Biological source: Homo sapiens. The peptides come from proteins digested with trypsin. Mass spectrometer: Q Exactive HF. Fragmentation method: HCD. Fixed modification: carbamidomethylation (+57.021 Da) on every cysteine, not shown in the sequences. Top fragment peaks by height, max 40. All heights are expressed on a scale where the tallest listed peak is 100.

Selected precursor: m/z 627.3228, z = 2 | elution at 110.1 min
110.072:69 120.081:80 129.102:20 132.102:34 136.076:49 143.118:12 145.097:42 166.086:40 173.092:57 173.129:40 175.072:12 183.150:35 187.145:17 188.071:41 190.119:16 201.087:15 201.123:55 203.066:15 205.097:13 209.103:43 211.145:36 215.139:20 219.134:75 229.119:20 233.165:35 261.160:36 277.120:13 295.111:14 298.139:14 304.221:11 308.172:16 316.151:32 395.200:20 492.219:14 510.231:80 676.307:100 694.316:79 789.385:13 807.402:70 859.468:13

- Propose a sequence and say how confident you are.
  {"HAVSDPSILDSL": "99%"}

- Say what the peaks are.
  110.07: Imm-H
132.10: y1
175.07: int(SD-CO)
201.12: y2-H2O
203.07: int(SD)
209.10: b2
219.13: y2
229.12: int(LD)
308.17: b3
316.15: y3-H2O
395.20: b4
492.22: b5-H2O
510.23: b5
676.31: b7-H2O
694.32: b7
789.39: b8-H2O
807.40: b8

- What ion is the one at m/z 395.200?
  m/z 395.200 is assigned as b4, that is, the first 4 residues (HAVS), charge 1+.

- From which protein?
  Eukaryotic translation initiation factor 2 subunit 1 (EIF2S1, P05198), residues 155 to 166.

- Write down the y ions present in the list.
  y1 and y2.